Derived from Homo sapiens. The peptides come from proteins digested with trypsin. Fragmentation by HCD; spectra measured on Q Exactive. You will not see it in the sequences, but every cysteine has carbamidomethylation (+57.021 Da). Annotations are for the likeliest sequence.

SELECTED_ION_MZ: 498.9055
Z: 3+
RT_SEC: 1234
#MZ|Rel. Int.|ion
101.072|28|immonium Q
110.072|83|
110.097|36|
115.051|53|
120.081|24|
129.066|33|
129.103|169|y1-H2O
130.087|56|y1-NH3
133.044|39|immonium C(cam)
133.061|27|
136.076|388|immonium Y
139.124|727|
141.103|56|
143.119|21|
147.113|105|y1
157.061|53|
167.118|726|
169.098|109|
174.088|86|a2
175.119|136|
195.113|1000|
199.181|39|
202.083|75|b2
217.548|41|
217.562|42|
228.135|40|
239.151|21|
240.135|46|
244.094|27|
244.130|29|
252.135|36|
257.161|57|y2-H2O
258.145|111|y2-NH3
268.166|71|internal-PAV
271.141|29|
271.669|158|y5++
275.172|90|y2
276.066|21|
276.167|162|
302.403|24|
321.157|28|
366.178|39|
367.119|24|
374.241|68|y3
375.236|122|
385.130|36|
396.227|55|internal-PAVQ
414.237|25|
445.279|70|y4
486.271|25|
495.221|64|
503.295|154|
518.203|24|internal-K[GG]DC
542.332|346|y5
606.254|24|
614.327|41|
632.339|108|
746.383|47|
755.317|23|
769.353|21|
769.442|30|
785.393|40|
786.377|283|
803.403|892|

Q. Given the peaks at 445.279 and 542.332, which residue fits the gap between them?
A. The peaks are 97.053 apart, matching proline (P) with residue mass 97.053.

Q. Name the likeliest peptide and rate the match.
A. NSAK[GG]DCYPAVQK, 99%

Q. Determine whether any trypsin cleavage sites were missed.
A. No missed cleavages.

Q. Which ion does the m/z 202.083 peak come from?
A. m/z 202.083 is b2: the first 2 residues (NS), charge 1+.